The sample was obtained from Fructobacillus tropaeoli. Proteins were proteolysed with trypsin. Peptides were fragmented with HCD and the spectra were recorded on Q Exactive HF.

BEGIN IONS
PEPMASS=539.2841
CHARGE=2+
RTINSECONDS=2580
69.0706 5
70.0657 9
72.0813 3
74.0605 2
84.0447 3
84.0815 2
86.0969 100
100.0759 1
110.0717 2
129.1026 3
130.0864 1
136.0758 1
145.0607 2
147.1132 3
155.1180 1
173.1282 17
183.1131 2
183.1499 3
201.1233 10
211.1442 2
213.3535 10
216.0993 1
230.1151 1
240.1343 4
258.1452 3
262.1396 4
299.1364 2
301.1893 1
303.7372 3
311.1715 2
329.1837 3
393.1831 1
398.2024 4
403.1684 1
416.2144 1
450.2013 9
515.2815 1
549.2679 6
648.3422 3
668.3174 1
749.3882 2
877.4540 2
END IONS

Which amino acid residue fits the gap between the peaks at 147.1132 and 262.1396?
Spacing 115.0264 -> aspartate (D), residue mass 115.0269.

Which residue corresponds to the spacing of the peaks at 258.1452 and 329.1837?
Gap of 71.0385 observed, consistent with residue mass 71.0371 for alanine (A).

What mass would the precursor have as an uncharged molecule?
1076.554 Da = 2 × (m/z − 1.00728).

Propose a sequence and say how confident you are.
#1 ISGATVVGMDK | 99%

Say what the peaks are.
72.0813	Imm-V
74.0605	Imm-T
84.0815	Imm-K-NH3
86.0969	Imm-L/I
129.1026	y1-H2O
130.0864	y1-NH3
145.0607	int(SG)
147.1132	y1
173.1282	a2
183.1131	b2-H2O
201.1233	b2
216.0993	int(SGA)
230.1151	int(GAT)
240.1343	b3-H2O
258.1452	b3
262.1396	y2
301.1893	a4
311.1715	b4-H2O
329.1837	b4
393.1831	y3
403.1684	int(VGMD)
450.2013	y4
549.2679	y5
648.3422	y6
749.3882	y7
877.4540	y9

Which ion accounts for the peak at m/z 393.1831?
m/z 393.1831, ion y3, the last 3 residues (MDK), charge 1+.